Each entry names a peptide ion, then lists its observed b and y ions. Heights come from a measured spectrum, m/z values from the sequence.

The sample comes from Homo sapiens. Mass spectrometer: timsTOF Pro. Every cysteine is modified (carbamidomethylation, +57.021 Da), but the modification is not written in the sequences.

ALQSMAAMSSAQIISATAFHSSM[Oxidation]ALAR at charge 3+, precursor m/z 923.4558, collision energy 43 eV
313.187	59	b3
400.219	69	b4
531.260	74	b5
602.297	68	b6
683.333	69	y13²⁺
739.875	79	y14²⁺
751.377	57	y7
888.436	75	y8
891.406	19	b9
939.481	46	y18²⁺
982.997	46	y19²⁺
1035.504	52	y9
1048.517	62	y20²⁺
1084.035	100	y21²⁺
1119.554	36	y22²⁺

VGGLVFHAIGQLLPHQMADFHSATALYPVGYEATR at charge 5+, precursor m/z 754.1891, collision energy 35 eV
320.158	28	y5²⁺
327.203	16	b4
347.204	25	y3
398.203	73	y7²⁺
426.271	38	b5
446.730	91	y8²⁺
476.246	30	y4
540.303	37	b11²⁺
573.340	30	b6
639.310	21	y5
696.331	100	y6
706.364	25	y13²⁺
710.398	16	b7
781.436	19	b8
795.400	32	y7
892.452	37	y8
894.520	17	b9
899.993	13	b17²⁺
993.025	24	b19²⁺
1055.516	38	y9
1079.600	15	b11
1192.684	14	b12

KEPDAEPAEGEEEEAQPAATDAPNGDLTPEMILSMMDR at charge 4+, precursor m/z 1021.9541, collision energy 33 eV
258.145	36	b2
290.146	55	y2
484.222	98	b9²⁺
541.262	79	b5
552.227	56	y4
563.259	79	y9²⁺
611.785	70	y10²⁺
639.259	86	y5
641.775	33	b12²⁺
662.309	75	y11²⁺
670.304	7	b6
706.297	48	b13²⁺
752.343	56	y6
770.818	100	b14²⁺
806.336	71	b15²⁺
838.394	48	b8
865.427	48	y7
870.366	87	b16²⁺
910.423	14	y16²⁺
945.942	78	y17²⁺
967.437	20	b9
989.929	56	b19²⁺
1024.458	29	b10
1089.497	67	y20²⁺
1097.967	48	b21²⁺
1133.485	44	b22²⁺
1173.542	91	y22²⁺
1182.011	17	b23²⁺
1222.563	25	y10
1323.611	29	y11
1325.057	63	b26²⁺
1411.586	47	b13